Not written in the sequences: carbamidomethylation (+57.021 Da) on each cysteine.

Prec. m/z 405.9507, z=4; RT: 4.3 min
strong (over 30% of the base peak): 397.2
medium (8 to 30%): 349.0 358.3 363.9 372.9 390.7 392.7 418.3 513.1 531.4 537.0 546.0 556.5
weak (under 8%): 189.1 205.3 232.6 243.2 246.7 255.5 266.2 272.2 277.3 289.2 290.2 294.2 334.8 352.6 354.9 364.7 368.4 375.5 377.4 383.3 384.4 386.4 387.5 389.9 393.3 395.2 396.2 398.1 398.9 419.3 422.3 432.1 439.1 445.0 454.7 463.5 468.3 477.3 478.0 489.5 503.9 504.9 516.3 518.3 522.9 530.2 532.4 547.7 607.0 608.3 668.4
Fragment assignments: 289.2: y2, 418.3: y3, 531.4: y4, 668.4: y5, 513.1: y8++, 556.5: y9++, 607.0: y10++, 363.9: b6++, 546.0: b9++, 537.0: b9-H2O++, 419.3: y3 M+1, 532.4: y4 M+1
Peptide call: DRHTSEVQHLENR (99%)
Modifications: none | Elemental formula: C65H105N25O24 | Precursor mass error: -1.7 ppm | Bonds covered: 8 of 12 | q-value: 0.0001 | Species: Trypanosoma brucei | Residues the ladder does not order: D1-H3, V7-Q8, N12-R13

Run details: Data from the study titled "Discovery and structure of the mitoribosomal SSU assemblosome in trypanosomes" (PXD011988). organism=Trypanosoma brucei brucei TREU927. Protease for the digest: trypsin. What were the spectra measured on? LTQ Orbitrap Elite. MS2 resolution: low (0.5 m/z tolerance).